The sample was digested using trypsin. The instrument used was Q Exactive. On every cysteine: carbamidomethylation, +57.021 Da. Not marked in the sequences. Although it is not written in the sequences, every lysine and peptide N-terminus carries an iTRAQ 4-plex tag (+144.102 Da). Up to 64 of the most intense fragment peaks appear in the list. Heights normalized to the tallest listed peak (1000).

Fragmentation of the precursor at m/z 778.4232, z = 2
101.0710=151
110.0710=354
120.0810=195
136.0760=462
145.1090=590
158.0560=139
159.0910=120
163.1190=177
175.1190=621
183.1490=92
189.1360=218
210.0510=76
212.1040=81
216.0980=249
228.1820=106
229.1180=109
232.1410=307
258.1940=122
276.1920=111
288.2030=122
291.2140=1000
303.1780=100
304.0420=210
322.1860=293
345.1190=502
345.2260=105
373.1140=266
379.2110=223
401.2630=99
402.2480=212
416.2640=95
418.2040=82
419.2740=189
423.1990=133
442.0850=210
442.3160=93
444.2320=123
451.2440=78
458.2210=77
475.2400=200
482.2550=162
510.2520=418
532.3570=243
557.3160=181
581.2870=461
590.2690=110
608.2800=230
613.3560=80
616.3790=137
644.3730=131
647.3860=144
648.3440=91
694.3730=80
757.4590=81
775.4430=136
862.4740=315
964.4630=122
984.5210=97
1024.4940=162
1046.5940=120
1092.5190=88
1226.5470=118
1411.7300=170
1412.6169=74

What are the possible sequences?
SFMALSQDIQK (0.99)

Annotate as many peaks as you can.
101.0710	immonium Q
120.0810	immonium F
145.1090	cleaved tag
232.1410	b(1)
291.2140	y(1)
379.2110	b(2)
401.2630	y(2)-18
402.2480	y(2)-17
419.2740	y(2)
482.2550	a(3)
510.2520	b(3)
532.3570	y(3)
581.2870	b(4)
647.3860	y(4)
694.3730	b(5)
775.4430	y(5)
862.4740	y(6)
1024.4940	b(8)
1046.5940	y(8)

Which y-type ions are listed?
y1, y2, y3, y4, y5, y6 and y8.

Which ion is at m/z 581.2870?
You are looking at b(4) at m/z 581.2870, which corresponds to the first 4 residues (SFMA), charge 1+.

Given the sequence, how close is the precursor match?
Calculated m/z 778.4233 implies an error of -0.1 ppm.

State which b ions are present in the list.
b1, b2, b3, b4, b5 and b8.